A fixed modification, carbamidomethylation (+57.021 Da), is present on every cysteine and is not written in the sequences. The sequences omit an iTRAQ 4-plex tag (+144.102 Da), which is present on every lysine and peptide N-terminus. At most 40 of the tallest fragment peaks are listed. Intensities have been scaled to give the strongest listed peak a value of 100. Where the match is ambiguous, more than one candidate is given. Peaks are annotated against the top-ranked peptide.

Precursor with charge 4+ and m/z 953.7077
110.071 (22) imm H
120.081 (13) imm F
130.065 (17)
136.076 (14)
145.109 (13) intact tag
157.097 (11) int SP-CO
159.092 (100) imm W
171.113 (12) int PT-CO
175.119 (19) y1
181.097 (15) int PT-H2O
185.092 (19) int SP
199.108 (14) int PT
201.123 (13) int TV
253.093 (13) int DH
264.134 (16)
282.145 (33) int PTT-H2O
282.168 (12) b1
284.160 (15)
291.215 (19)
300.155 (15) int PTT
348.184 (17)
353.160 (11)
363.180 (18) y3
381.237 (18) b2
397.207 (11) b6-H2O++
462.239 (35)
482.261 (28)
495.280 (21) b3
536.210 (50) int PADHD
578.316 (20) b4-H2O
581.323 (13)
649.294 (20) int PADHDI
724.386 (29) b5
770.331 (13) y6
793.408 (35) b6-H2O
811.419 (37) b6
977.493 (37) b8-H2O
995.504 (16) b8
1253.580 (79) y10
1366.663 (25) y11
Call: HVNTQSPSWMPTTVTVPADHDIPSWLMFEGMR (90%)
Molecular formula: C167[13C]3H255N44[15N]O49S3; Calculated mass: 3810.8078 Da; Precursor neutral mass: 3810.802 Da; Residues the ladder does not order: T4-Q5, P7-S8, W9-D21, P23-L26, M27-E29, G30-M31

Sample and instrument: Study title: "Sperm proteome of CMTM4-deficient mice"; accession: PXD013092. organism=Mus musculus. Proteolytic enzyme: trypsin. Instrument used: Q Exactive.